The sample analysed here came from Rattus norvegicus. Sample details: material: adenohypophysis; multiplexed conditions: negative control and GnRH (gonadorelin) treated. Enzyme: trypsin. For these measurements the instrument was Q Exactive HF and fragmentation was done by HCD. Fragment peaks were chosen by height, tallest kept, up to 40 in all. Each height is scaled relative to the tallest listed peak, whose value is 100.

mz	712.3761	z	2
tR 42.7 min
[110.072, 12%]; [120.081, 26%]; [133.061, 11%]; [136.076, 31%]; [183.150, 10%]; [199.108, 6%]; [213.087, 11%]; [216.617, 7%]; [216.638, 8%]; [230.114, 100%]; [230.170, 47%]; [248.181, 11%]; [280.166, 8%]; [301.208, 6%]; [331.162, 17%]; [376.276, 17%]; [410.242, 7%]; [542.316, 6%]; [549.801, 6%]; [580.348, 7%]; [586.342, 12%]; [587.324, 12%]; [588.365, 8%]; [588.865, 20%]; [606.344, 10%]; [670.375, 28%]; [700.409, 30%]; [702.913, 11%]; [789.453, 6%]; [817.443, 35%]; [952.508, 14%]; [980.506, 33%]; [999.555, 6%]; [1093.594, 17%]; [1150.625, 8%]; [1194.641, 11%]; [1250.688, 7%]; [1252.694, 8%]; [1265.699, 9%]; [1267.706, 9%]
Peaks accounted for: y(1) at 133.061; y(2) at 230.114; y(3) at 331.162; b(4) at 542.316; b(5) at 670.375; b(6) at 817.443; b(7) at 980.506; b(8) at 1093.594; b(9) at 1194.641; y(2)-NH3 at 213.087; a(6) at 789.453; a(7) at 952.508; internal TP at 199.108; immonium F at 120.081; immonium Y at 136.076; intact tag at 230.170
Potential peptides:
1. [TMT6plex]-GPASQFYITPN (confidence 0.99)
PTMs: a TMT 6/10/11-plex tag on the N-terminus
Chemical formula: C63[13C]4H99N14[15N]O19
Calculated monoisotopic mass: 1422.7346 Da
Error: +2.1 ppm
Intensity explained: 62%
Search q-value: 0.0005
From protein: YLP motif-containing protein 1 (Ylpm1, A0A0G2JYQ3)
Specificity: one end was not made by the enzyme